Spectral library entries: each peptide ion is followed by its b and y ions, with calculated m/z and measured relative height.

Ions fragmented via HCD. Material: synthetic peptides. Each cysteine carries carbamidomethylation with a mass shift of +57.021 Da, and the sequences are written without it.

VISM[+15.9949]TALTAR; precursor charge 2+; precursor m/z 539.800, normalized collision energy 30
213.160 (34) = b2
300.192 (6) = b3
347.204 (11) = y3
390.208 (3) = y7++
433.724 (15) = y8++
460.288 (16) = y4
490.266 (7) = y9++
531.325 (21) = y5
619.312 (1) = b6
632.373 (40) = y6
779.408 (12) = y7
866.440 (100) = y8
979.524 (5) = y9

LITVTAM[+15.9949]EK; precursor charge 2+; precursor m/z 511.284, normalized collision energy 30
147.113 (4) = y1
227.175 (31) = b2
276.155 (2) = y2
328.223 (8) = b3
423.191 (7) = y3
494.228 (10) = y4
595.276 (41) = y5
694.344 (18) = y6
795.392 (100) = y7
908.476 (5) = y8

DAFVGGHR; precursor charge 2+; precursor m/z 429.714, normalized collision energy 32
175.119 (15) = y1
187.071 (15) = b2
213.614 (1) = y4++
263.148 (3) = y5++
312.178 (2) = y2
334.140 (14) = b3
336.682 (4) = y6++
369.199 (6) = y3
426.221 (100) = y4
525.289 (62) = y5
672.358 (23) = y6

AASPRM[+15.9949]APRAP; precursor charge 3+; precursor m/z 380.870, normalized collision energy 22
143.081 (13) = b2
230.114 (2) = b3
440.262 (6) = y4
456.248 (25) = y8++
499.764 (100) = y9++
535.282 (38) = y10++

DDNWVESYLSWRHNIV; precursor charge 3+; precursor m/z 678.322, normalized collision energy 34
118.086 (12) = y1
231.061 (62) = b2
231.170 (14) = y2
345.104 (65) = b3
345.213 (4) = y3
412.730 (5) = y6++
456.246 (9) = y7++
482.272 (14) = y4
512.788 (9) = y8++
531.183 (22) = b4
594.320 (22) = y9++
637.836 (46) = y10++
702.357 (97) = y11++
751.891 (100) = y12++
824.453 (28) = y6
844.931 (24) = y13++
901.952 (13) = y14++
911.485 (64) = y7
1024.569 (28) = y8
1187.632 (9) = y9
1274.664 (13) = y10
1403.707 (7) = y11

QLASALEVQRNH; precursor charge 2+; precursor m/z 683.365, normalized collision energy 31
156.077 (100) = y1
242.150 (44) = b2
270.120 (11) = y2
313.187 (28) = b3
426.221 (19) = y3
471.256 (14) = b5
527.275 (17) = y9++
554.279 (39) = y4
562.794 (42) = y10++
605.831 (16) = b11++
619.336 (15) = y11++
653.348 (43) = y5
782.390 (62) = y6
895.474 (48) = y7
966.512 (37) = y8
1053.544 (62) = y9
1124.581 (84) = y10
1210.654 (13) = b11

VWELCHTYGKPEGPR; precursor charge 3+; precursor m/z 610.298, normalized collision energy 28
175.119 (1) = y1
278.148 (8) = y5++
286.155 (28) = b2
329.193 (8) = y3
415.198 (8) = b3
452.238 (1) = y8++
458.236 (1) = y4
502.762 (3) = y9++
555.289 (29) = y5
571.291 (10) = y10++
637.803 (1) = b10++
651.306 (19) = y11++
683.383 (1) = y6
707.848 (33) = y12++
740.405 (8) = y7
772.370 (100) = y13++
825.371 (1) = b6
865.409 (39) = y14++
903.468 (8) = y8
1004.516 (6) = y9
1089.482 (1) = b8
1141.575 (3) = y10
1146.504 (1) = b9

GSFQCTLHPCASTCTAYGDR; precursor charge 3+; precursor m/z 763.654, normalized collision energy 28
175.119 (10) = y1
292.129 (3) = b3
347.167 (2) = y3
420.188 (3) = b4
510.231 (8) = y4
581.268 (10) = y5
679.777 (31) = y12++
682.315 (13) = y6
748.306 (15) = y13++
804.848 (5) = y14++
842.346 (12) = y7
855.372 (22) = y15++
931.409 (8) = b8
935.387 (100) = y16++
943.394 (8) = y8
999.417 (35) = y17++
1000.408 (17) = b18++
1030.426 (3) = y9
1072.951 (10) = y18++
1101.463 (4) = y10
1358.546 (19) = y12

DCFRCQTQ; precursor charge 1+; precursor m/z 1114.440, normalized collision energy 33
147.076 (4) = y1
248.124 (6) = y2
276.065 (30) = b2
376.183 (3) = y3
423.133 (7) = b3
536.213 (8) = y4
579.234 (29) = b4
692.314 (6) = y5
739.265 (10) = b5
867.324 (5) = b6
968.371 (10) = b7
999.414 (100) = y7

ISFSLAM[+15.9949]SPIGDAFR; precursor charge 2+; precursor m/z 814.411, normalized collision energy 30
175.119 (12) = y1
201.123 (23) = b2
322.187 (7) = y2
348.192 (9) = b3
388.208 (1) = y7++
393.224 (27) = y3
435.224 (23) = b4
505.242 (4) = y9++
508.251 (6) = y4
540.761 (5) = y10++
548.308 (5) = b5
565.273 (29) = y5
597.303 (5) = y11++
619.345 (5) = b6
640.819 (4) = y12++
678.357 (6) = y6
714.353 (9) = y13++
766.380 (3) = b7
775.410 (90) = y7
853.412 (1) = b8
862.442 (90) = y8
1009.477 (71) = y9
1080.514 (100) = y10
1193.598 (26) = y11
1280.630 (24) = y12
1427.699 (4) = y13
1514.731 (3) = y14

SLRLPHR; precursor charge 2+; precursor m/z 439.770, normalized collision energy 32
175.119 (100) = y1
201.123 (17) = b2
312.178 (3) = y2
339.712 (3) = y5++
352.714 (8) = b6++
357.224 (23) = b3
396.254 (3) = y6++
409.231 (46) = y3
470.309 (13) = b4
522.315 (31) = y4
567.361 (3) = b5
704.420 (64) = b6

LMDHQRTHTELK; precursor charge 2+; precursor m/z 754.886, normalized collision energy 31
147.113 (9) = y1
245.132 (2) = b2
260.197 (20) = y2
360.159 (2) = b3
389.239 (6) = y3
490.287 (14) = y4
497.218 (6) = b4
510.246 (8) = b8++
560.769 (8) = b9++
575.310 (64) = y9++
625.291 (100) = b10++
627.346 (6) = y5
632.823 (20) = y10++
681.833 (59) = b11++
698.344 (9) = y11++
728.394 (7) = y6
781.377 (5) = b6
882.425 (5) = b7
884.495 (6) = y7
1012.553 (8) = y8
1019.484 (12) = b8
1120.532 (4) = b9
1149.612 (3) = y9
1249.574 (16) = b10
1264.639 (5) = y10
1362.658 (2) = b11

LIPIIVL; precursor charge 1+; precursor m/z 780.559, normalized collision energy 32
227.175 (12) = b2
231.170 (2) = y2
324.228 (100) = b3
344.254 (2) = y3
437.312 (54) = b4
457.338 (1) = y4
550.396 (8) = b5
554.391 (5) = y5
649.465 (7) = b6
667.475 (2) = y6

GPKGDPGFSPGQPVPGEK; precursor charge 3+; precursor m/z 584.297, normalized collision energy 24
147.113 (2) = y1
155.081 (2) = b2
313.679 (8) = y6++
333.177 (2) = y3
378.687 (10) = b8++
422.203 (26) = b9++
430.230 (45) = y4
454.745 (100) = y9++
470.730 (5) = b10++
498.261 (27) = y10++
529.298 (1) = y5
552.278 (1) = b6
563.270 (33) = b12++
609.299 (14) = b7
611.796 (2) = b13++
626.351 (57) = y6
648.833 (3) = y13++
661.330 (16) = b14++
738.367 (2) = b16++
754.409 (2) = y7
756.367 (27) = b8
811.431 (11) = y8
843.400 (54) = b9
908.484 (38) = y9
995.516 (7) = y10
997.474 (2) = b11
1125.532 (4) = b12